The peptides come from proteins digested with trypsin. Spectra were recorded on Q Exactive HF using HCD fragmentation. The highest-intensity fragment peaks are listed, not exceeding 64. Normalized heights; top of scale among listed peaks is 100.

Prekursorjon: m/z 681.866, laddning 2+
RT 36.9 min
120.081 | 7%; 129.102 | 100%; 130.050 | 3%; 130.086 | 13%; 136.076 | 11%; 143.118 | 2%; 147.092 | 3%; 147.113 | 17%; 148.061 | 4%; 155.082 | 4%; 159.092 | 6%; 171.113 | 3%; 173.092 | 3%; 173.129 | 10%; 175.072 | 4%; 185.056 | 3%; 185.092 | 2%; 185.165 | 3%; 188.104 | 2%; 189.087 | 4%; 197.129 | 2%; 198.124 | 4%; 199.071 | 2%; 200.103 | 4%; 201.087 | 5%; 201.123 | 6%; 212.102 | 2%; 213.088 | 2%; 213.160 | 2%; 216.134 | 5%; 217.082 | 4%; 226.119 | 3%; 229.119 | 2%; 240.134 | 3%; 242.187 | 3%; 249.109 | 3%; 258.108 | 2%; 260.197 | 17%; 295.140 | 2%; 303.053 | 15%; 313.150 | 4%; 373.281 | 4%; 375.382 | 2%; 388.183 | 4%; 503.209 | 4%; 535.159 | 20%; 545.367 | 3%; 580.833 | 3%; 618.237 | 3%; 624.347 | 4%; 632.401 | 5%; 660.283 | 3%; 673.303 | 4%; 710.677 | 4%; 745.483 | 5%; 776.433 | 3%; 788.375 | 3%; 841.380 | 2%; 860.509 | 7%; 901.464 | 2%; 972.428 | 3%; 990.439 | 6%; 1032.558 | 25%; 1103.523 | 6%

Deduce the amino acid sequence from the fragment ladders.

The precursor sits at m/z 681.866 with charge 2+, so the neutral mass is 1361.717 Da.

From the C-terminus, the y series, with water plus one proton (19.018) as its origin:
y1 147.113: +128.095 = K
y2 260.197: +113.084 = L/I
y3 373.281: +113.084 = L/I
y5 545.367: +172.086 = a mass that would fit A + T
y6 632.401: +87.034 = S
y7 745.483: +113.082 = L/I
y8 860.509: +115.026 = D
y10 1032.558: +172.049 = a mass that would fit D + G
From the last y ion up to MH+: 330.17 = an unresolved gap

b ions: N-terminus first, starting mass one proton (1.007):
b ion 388.183: +387.176 = an unresolved gap
b ion 503.209: +115.026 = D
b ion 618.237: +115.028 = D
b ion 990.439: +372.202 = an unresolved gap
b ion 1103.523: +113.084 = L/I
Subtract the last b ion from the whole peptide (MH+, less water): 241.19 = a mass that would fit K + L/I

From b 388.183, y 1032.558 and the neutral mass: 57.01 = G

Combined: <gap 330.17>GDDLS<gap 172.086>LLK. These steps give only the mass of each gap. L stands for leucine or isoleucine, which have the same mass.

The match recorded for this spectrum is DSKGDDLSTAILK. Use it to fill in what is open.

Gap 330.17 -> DSK (330.154)
Gap 172.086 -> TA (172.085)
Peptide mass: 1361.704 Da (calculated).

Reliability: 90%
Fragment annotation:
y1: 147.113
y2: 260.197
y3: 373.281
y5: 545.367
y6: 632.401
y7: 745.483
y8: 860.509
y10: 1032.558
y11^2: 580.833
y12^2: 624.347
b4: 388.183
b5: 503.209
b6: 618.237
b10: 990.439
b11: 1103.523
y1-18: 129.102
y1-17: 130.086
y2-18: 242.187
b2-18: 185.056
b3-18: 313.150
b10-18: 972.428
a2: 175.072